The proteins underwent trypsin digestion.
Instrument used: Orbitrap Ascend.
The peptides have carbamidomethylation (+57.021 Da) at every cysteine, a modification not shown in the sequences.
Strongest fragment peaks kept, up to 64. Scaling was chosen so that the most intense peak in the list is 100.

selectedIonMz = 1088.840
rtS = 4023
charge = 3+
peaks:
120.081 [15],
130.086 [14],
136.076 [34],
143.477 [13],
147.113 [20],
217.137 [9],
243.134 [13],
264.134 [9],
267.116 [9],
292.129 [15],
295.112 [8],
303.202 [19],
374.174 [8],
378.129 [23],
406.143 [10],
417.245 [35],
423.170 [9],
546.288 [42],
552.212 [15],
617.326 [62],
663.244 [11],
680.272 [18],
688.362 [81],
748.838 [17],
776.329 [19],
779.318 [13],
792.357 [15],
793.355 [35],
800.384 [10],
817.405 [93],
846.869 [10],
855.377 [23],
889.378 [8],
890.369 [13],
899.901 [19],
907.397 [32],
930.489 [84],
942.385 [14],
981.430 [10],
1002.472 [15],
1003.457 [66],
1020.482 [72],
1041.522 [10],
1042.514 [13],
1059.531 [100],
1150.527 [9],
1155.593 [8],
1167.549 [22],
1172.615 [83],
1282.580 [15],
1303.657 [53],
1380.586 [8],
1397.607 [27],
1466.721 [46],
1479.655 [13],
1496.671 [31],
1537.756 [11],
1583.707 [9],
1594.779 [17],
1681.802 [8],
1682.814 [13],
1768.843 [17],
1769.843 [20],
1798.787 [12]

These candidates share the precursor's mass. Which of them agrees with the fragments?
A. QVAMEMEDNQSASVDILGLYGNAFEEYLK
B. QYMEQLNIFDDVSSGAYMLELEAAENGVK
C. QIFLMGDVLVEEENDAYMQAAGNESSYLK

B, i.e. QYMEQLNIFDDVSSGAYMLELEAAENGVK.

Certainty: near certain
Assigned peaks: 147.113 -> y1; 303.202 -> y3; 417.245 -> y4; 546.288 -> y5; 617.326 -> y6; 688.362 -> y7; 817.405 -> y8; 930.489 -> y9; 1059.531 -> y10; 1172.615 -> y11; 1303.657 -> y12; 1466.721 -> y13; 1537.756 -> y14; 1594.779 -> y15; 1681.802 -> y16; 1768.843 -> y17; 292.129 -> b2; 423.170 -> b3; 552.212 -> b4; 680.272 -> b5; 793.355 -> b6; 907.397 -> b7; 1020.482 -> b8; 1167.549 -> b9; 1282.580 -> b10; 1397.607 -> b11; 1496.671 -> b12; 1583.707 -> b13; 1798.787 -> b16; 130.086 -> y1-NH3; 800.384 -> y8-NH3; 1041.522 -> y10-H2O; 1042.514 -> y10-NH3; 1155.593 -> y11-NH3; 406.143 -> b3-NH3; 663.244 -> b5-NH3; 776.329 -> b6-NH3; 890.369 -> b7-NH3; 1002.472 -> b8-H2O; 1003.457 -> b8-NH3; 1150.527 -> b9-NH3; 1380.586 -> b11-NH3; 1479.655 -> b12-NH3; 264.134 -> a2; 243.134 -> int. LE; 267.116 -> int. YM-CO; 295.112 -> int. YM; 374.174 -> int. MLE; 378.129 -> int. FDD; 120.081 -> F immonium; 136.076 -> Y immonium; 1682.814 -> y16 isotope; 1769.843 -> y17 isotope